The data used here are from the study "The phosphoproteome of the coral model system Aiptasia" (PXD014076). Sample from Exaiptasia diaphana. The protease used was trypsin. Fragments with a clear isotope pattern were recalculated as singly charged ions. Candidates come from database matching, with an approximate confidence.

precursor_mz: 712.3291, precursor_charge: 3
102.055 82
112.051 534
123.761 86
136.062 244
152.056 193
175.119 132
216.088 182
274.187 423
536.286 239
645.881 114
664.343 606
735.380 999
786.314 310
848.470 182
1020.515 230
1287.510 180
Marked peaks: y1 +R (175.12) | y2 +V (274.19) | y4 +FD (536.29) | y5 +Q (664.34) | y6 +A (735.38) | y7 +L (848.47) | y9 +GD (1020.52) | b6 (786.31) | b11 (1287.51) | imm(E) (102.06)
Proposed peptide: KM[+15.9949]S[+79.9663]TIELSEGDLAQFDVR (0.50); or KM[+15.9949]ST[+79.9663]IELSEGDLAQFDVR (0.35)
The doubt is over which residue is modified.
Source protein: non-specific serine/threonine protein kinase (A0A913YCT5) | Location: 3232-3249 | Taxon: Exaiptasia diaphana | Measured neutral mass: 2133.965 Da